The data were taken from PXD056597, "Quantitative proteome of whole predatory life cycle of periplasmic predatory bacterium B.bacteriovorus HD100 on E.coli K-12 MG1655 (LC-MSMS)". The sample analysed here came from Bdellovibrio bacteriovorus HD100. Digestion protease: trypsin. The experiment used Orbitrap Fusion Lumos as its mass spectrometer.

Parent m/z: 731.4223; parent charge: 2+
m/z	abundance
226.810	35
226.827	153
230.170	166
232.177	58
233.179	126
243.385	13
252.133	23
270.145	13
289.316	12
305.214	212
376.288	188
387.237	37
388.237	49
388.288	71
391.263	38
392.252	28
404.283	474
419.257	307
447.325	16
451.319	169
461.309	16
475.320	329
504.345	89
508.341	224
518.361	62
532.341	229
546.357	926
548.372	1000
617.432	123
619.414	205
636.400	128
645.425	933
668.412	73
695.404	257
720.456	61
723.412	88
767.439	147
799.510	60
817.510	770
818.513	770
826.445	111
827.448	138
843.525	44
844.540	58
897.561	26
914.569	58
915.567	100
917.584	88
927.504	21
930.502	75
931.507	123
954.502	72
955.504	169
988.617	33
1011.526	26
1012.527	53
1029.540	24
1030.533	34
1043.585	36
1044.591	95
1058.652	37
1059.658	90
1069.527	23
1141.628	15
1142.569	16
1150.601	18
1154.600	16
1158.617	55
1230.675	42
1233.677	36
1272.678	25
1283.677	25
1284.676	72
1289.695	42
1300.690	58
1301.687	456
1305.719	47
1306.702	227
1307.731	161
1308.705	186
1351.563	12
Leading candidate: [+304.2071]-NLYMQGK[+304.2071] (confident, 99%)
Elemental formula: C53[13C]14H110N12[15N]4O17S
Mass error: -0.4 ppm
Matched intensity: 18%
Protein match: FHA domain-containing protein (Bd0474, Q6MQJ2)
Residues: 382-388
Order not shown by the fragments: none
Interpreted peaks: {"y1 +K[+304.2071]": 451.319, "y2 +G": 508.341, "y3 +Q": 636.400, "y4 +M": 767.439, "y5 +Y": 930.502, "y6 +L": 1043.585, "b1 +[+304.2071]-N": 419.257, "b2 +L": 532.341, "b3 +Y": 695.404, "b4 +M": 826.445, "b5 +Q": 954.502, "b6 +G": 1011.526, "a1": 391.263, "a2": 504.345, "cleaved tag": 305.214}
Likely also present: [+304.2071]-VAAVPTAPK[+304.2071], charge 2, m/z 731.47; its peaks: b2 475.320, b3 546.357, y2 548.372, y3 619.414, b4 645.425, y4 720.456, y5 817.510, b6 843.525, y8 1058.652